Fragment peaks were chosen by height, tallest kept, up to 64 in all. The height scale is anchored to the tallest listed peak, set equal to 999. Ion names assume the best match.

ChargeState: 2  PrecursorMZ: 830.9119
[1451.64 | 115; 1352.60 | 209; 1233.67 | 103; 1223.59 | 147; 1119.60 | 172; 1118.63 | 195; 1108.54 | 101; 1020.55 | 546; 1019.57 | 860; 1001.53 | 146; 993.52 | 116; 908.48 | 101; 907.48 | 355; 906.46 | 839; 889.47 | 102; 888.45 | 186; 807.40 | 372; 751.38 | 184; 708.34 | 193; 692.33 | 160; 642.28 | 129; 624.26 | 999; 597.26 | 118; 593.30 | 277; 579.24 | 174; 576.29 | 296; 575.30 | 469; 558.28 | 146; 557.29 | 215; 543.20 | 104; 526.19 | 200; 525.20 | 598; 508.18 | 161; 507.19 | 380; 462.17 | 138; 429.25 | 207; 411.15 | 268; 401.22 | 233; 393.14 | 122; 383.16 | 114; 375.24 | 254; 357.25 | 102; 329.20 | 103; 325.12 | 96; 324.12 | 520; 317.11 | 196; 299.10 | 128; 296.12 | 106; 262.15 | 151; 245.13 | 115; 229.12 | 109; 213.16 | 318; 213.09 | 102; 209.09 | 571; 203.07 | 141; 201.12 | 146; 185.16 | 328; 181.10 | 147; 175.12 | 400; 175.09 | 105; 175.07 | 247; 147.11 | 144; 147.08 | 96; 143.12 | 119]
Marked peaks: 624.26 -> b6-H2O, 1019.57 -> y8, 906.46 -> y7, 525.20 -> b5-H2O, 209.09 -> b2-H2O, 324.12 -> b3-H2O, 575.30 -> y4-H2O, 175.12 -> y1, 807.40 -> y6, 185.16 -> int. VI-CO, 213.16 -> int. VI, 576.29 -> y4-NH3, 593.30 -> y4, 411.15 -> b4-H2O, 375.24 -> y3, 175.07 -> int. DS-CO, 317.11 -> int. DSN, 1118.63 -> y9, 708.34 -> y5, 888.45 -> y7-H2O, 262.15 -> y2, 201.12 -> int. LS, 1001.53 -> y8-H2O, 203.07 -> int. DS, 642.28 -> b6, 299.10 -> int. DSN-H2O, 245.13 -> y2-NH3, 543.20 -> b5, 213.09 -> int. PD
Sequence: EPDSNVIVVDW[Dioxidation]LSR, probability 90%
Modifications: dioxidation on W11
Elemental formula: C72H113N19O26
Theoretical neutral mass: 1659.8104 Da
Bond coverage: 9 of 13
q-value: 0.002
Source protein: Lipoprotein lipase (LPL, P06858)
Position in protein: 103-116
Organism: Homo sapiens

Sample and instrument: Organism of origin: Homo sapiens. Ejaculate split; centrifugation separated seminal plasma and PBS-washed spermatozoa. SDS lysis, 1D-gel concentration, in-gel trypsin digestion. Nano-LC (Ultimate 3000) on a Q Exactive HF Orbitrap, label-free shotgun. Conditions of this sample: material: seminal plasma; clinical group: healthy normozoospermic fertile. The protein sample was treated with trypsin for digestion. The mass spectrometer was Q Exactive HF.